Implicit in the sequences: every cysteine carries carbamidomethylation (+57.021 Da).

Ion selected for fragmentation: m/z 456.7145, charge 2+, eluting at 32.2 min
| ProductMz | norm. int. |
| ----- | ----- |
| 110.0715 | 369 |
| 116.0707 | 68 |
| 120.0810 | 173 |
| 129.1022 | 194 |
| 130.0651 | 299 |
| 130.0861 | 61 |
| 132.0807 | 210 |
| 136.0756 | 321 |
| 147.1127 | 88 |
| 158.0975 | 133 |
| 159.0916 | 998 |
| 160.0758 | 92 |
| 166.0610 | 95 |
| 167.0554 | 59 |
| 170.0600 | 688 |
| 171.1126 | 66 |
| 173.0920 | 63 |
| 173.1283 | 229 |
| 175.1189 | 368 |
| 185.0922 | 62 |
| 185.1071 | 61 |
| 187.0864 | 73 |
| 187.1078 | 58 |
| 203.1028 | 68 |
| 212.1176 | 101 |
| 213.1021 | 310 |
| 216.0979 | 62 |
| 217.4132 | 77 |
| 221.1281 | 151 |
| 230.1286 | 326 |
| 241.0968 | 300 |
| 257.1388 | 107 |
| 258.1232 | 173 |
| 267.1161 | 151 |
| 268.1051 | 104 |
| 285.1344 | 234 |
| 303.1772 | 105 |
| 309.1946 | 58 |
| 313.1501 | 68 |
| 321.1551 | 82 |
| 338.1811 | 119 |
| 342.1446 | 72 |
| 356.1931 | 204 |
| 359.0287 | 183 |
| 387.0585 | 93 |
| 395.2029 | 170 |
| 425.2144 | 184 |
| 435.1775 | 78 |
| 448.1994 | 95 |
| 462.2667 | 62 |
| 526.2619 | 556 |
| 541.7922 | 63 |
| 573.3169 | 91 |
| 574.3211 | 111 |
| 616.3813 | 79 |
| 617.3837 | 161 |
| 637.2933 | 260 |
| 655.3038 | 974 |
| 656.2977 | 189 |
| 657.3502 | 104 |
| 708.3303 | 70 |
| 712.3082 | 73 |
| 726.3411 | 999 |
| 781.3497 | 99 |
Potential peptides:
#1 WAETSYR: firm, 99%
Share of listed intensity explained: 45%; Bonds covered: 6 of 6; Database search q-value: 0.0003; Protein's organism: Phaffia rhodozyma; Order taken from the database: none
Interpreted peaks:
175.1189,y1
338.1811,y2
425.2144,y3
526.2619,y4
655.3038,y5
726.3411,y6
258.1232,b2
321.1551,y2-NH3
637.2933,y5-H2O
708.3303,y6-H2O
230.1286,a2
448.1994,parent-NH3^2+
136.0756,imm. Y
159.0916,imm. W

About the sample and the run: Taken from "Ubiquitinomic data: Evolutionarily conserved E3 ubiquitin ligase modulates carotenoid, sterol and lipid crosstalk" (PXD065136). Sample: Phaffia rhodozyma. The study asks how the E3 ubiquitin ligase PTR1 regulates carotenoid, sterol and lipid metabolism in the astaxanthin-producing yeast Xanthophyllomyces dendrorhous. Ubiquitinated peptides from wild-type strain CBS 6938 cells were compared with those from a PTR1-disrupted mutant. Protein cleavage by trypsin. The measurements used Q Exactive HF-X as the mass spectrometer and HCD for fragmentation.